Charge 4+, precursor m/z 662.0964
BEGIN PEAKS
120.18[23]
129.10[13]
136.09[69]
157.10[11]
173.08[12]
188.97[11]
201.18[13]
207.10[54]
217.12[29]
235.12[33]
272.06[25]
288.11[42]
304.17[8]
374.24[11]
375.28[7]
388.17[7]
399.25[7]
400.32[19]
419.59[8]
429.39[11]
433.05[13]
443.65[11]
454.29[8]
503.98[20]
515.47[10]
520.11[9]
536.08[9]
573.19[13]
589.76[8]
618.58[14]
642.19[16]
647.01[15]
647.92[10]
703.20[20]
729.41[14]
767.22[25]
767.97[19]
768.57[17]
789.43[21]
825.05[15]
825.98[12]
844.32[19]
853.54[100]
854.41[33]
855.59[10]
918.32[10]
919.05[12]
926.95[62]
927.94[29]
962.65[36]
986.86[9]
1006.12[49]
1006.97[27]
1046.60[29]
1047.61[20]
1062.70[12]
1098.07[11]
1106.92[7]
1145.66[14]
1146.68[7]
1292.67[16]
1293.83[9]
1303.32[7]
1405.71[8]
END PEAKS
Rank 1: AYSEALSAFGN(+0.98)GALFVEKFIEKPR, 90%
Calculated mass: 2644.3537 Da; Error: +1.1 ppm; Observed mass: 2644.356 Da; Order not shown by the fragments: A1-Y2, S3-E4, N11-A13, E17-K18, F19-E21, P23-R24
Ions assigned:
BEGIN PEAKS
120.18[23] "Imm-F"
129.10[13] "?"
136.09[69] "Imm-Y"
157.10[11] "y1-H2O"
173.08[12] "?"
188.97[11] "?"
201.18[13] "?"
207.10[54] "a2"
217.12[29] "b2-H2O"
235.12[33] "b2"
272.06[25] "y2"
288.11[42] "?"
304.17[8] "b3-H2O"
374.24[11] "?"
375.28[7] "?"
388.17[7] "?"
399.25[7] "?"
400.32[19] "y3"
419.59[8] "?"
429.39[11] "?"
433.05[13] "?"
443.65[11] "?"
454.29[8] "?"
503.98[20] "?"
515.47[10] "?"
520.11[9] "?"
536.08[9] "?"
573.19[13] "?"
589.76[8] "?"
618.58[14] "y16^3+"
642.19[16] "y17^3+ or y5"
647.01[15] "y10^2+"
647.92[10] "?"
703.20[20] "?"
729.41[14] "?"
767.22[25] "?"
767.97[19] "?"
768.57[17] "?"
789.43[21] "y6"
825.05[15] "y14^2+"
825.98[12] "?"
844.32[19] "?"
853.54[100] "y15^2+"
854.41[33] "?"
855.59[10] "?"
918.32[10] "?"
919.05[12] "?"
926.95[62] "y16^2+"
927.94[29] "?"
962.65[36] "y17^2+"
986.86[9] "?"
1006.12[49] "y18^2+"
1006.97[27] "?"
1046.60[29] "y8"
1047.61[20] "y8 13C"
1062.70[12] "y19^2+"
1098.07[11] "y20^2+"
1106.92[7] "?"
1145.66[14] "y9"
1146.68[7] "y9 13C"
1292.67[16] "y10"
1293.83[9] "y10 13C"
1303.32[7] "?"
1405.71[8] "y11"
END PEAKS

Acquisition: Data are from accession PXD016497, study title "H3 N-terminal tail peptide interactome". Organism(s): Xenopus laevis. Streptavidin beads carrying biotinylated H3.3 tail peptides incubated with interphase or mitotic egg extracts, washed, on-bead trypsin/LysC digestion, C18 StageTip desalting; RSLCnano nanoLC coupled to an Orbitrap Fusion Tribrid; Sequest HF search (Proteome Discoverer). Recorded for this sample: material: egg extract; extract: biotinylated H3.3 N-terminal tail peptide pull-down, streptavidin beads. The proteins were cleaved with trypsin. Which fragmentation method? HCD. Fragment m/z values are accurate only to about 0.5.